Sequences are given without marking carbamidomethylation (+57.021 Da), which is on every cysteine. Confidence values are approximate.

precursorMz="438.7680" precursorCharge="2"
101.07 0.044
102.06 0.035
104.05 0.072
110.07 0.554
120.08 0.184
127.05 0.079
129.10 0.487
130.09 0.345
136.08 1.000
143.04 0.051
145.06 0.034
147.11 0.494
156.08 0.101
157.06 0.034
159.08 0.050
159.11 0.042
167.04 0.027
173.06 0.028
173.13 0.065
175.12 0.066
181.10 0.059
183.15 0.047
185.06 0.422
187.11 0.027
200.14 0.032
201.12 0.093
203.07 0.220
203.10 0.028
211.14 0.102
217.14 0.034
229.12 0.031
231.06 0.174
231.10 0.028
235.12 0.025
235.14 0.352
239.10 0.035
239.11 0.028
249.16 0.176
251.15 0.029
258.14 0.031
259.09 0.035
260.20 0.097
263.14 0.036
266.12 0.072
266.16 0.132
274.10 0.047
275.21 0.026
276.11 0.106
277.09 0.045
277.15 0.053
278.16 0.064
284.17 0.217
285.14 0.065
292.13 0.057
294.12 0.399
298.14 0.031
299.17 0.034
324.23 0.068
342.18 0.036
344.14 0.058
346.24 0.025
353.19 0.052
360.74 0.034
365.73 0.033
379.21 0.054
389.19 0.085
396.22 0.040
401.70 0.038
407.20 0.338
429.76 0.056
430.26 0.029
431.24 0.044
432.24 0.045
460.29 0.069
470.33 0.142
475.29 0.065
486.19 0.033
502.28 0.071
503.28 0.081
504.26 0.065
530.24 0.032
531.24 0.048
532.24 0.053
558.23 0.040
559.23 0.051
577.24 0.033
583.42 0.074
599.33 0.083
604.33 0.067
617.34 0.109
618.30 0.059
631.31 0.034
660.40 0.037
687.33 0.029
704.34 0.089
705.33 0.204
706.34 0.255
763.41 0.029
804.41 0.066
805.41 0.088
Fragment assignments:
- 147.11: y1
- 260.20: y2
- 470.33: y4
- 583.42: y5
- 360.74: y6++
- 157.06: b1
- 294.12: b2
- 407.20: b3
- 504.26: b4
- 617.34: b5
- 129.10: y1-H2O
- 130.09: y1-NH3
- 276.11: b2-H2O
- 277.09: b2-NH3
- 389.19: b3-H2O
- 599.33: b5-H2O
- 266.12: a2
- 379.21: a3
- 429.76: precursor-H2O++
- 430.26: precursor-NH3++
- 324.23: internal LPL
- 101.07: immonium Q
- 110.07: immonium H
Suggested sequence: [Formyl]-QHLPLIK, 90%
Chemical formula: C41H69N11O10
Precursor error: -1.6 ppm
Explained intensity: 37%
Source protein: Fibrinogen alpha chain (FGA, P02671)
Organism: Homo sapiens
Measured neutral mass: 875.521 Da
Stretches of unproven order: none

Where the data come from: Organisms in this study: Homo sapiens and Mycobacterium tuberculosis H37Rv. Conditions of this sample: material: exhaled breath condensate; extract: total protein, trypsin digest. Cleavage enzyme: trypsin. Spectra were acquired on Q Exactive HF-X.